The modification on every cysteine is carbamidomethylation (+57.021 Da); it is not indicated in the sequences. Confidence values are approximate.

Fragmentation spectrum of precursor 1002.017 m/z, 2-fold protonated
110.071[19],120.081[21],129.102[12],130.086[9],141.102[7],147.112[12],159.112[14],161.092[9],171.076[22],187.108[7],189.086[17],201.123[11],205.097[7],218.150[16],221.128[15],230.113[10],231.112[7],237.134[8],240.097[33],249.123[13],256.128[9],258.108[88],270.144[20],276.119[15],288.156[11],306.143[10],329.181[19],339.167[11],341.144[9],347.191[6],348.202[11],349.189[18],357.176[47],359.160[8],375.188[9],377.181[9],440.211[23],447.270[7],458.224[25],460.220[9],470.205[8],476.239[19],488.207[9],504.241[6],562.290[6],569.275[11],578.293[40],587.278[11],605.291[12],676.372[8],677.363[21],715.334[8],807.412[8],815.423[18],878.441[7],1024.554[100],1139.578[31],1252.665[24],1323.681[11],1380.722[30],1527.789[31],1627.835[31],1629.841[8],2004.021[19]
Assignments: nothing assigned
Possible sequences: no reliable match
Observed mass: 2002.019 Da

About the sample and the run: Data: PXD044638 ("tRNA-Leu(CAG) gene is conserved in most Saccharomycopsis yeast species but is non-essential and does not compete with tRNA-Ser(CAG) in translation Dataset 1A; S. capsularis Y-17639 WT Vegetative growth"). Taxon: Saccharomycopsis capsularis. The study tests whether the conserved tRNA-Leu(CAG) gene in Saccharomycopsis yeasts leads to leucine translation of CUG codons, which are normally read as serine. This dataset holds proteomics of wild-type S. capsularis grown vegetatively on YPD agar, measured as whole cell lysates or pseudo-fractions. Experimental condition: strain: NRRL Y-17639; genotype: wild type; material: cells; medium: YPD agar; time: vegetative growth, 3 days. The enzyme used for digestion was trypsin. The mass spectrometer was Q Exactive. Processing: isotope clusters collapsed and converted to charge 1; other peaks left as measured.